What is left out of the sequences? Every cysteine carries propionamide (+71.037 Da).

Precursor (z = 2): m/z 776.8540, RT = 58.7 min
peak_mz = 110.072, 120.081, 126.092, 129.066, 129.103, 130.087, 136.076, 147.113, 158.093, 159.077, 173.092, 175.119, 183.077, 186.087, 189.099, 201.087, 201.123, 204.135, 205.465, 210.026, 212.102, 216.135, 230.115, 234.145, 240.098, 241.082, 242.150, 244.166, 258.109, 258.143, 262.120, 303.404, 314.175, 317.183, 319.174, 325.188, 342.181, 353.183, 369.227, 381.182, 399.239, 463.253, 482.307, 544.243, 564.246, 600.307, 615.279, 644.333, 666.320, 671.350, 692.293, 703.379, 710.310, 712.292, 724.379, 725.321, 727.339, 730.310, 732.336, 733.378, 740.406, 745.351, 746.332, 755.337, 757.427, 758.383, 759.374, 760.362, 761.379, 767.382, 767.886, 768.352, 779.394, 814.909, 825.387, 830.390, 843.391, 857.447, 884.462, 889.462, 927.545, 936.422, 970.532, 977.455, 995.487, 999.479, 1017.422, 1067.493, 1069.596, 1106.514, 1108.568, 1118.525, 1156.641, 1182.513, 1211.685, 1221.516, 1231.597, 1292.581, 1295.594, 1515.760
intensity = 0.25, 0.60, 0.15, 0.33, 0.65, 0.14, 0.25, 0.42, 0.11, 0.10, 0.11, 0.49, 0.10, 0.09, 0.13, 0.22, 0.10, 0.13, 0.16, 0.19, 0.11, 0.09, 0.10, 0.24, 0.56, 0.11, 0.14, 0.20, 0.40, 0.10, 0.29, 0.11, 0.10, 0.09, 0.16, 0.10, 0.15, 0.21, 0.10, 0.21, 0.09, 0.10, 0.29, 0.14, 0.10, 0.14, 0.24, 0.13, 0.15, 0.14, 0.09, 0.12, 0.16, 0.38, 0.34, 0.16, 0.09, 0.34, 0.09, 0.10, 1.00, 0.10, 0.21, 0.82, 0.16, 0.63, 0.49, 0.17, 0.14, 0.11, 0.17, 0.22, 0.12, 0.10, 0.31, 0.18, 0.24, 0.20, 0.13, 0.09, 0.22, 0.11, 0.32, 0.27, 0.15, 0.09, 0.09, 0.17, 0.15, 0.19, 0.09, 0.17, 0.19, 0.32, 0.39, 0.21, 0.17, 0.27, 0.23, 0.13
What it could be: not identified

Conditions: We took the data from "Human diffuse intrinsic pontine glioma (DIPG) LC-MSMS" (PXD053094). Sample from Homo sapiens. Recorded for this sample: material: anti-Flag immunoprecipitate from whole-cell lysate; extract: Flag affinity pull-down, SDS-PAGE gel bands. The sample was digested using trypsin. Which instrument and fragmentation? Q Exactive HF and HCD.